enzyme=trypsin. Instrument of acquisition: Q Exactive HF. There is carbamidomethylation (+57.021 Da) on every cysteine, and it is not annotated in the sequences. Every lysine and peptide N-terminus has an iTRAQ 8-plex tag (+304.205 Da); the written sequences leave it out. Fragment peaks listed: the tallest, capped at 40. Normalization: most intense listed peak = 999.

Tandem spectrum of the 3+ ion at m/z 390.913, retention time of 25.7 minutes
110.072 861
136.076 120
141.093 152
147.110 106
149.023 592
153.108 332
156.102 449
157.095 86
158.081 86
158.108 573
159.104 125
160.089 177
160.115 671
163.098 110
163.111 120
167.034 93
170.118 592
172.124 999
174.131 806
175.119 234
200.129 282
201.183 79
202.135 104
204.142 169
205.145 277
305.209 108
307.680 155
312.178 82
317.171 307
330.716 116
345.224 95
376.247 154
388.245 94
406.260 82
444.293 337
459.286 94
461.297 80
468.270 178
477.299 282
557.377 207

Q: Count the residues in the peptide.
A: A total of 8 residues.

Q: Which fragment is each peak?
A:
175.12 y1
345.22 y3
444.29 y4
557.38 y5
406.26 b1
477.30 b2
307.68 b3^2
459.29 b2-H2O
461.30 b6-H2O^2
110.07 immonium H

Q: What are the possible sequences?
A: {"TAHIVLGR": "confident, 99%"}